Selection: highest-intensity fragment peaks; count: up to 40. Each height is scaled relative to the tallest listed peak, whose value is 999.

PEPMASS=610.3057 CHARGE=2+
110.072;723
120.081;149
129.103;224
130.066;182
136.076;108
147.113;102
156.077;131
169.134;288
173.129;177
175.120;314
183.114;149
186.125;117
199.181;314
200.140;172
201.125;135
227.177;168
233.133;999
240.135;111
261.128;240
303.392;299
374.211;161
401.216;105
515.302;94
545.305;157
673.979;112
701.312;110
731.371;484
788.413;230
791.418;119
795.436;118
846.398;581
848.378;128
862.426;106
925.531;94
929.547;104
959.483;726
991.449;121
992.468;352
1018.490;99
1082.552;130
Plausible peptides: {"M(+15.99)ILDGEIQER": "99%"}
PTMs: oxidation on M1
Calculated mass: 1218.5914 Da
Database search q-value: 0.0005
Order not fixed by the main ion series: M1-I2, G5-E6, I7-E9
Labelled peaks:
175.120,y1
545.305,y4
731.371,y6
846.398,y7
959.483,y8
261.128,b2
374.211,b3
233.133,a2

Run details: The sample was taken from Drosophila melanogaster. Digestion protease: trypsin. How were the ions fragmented? By HCD.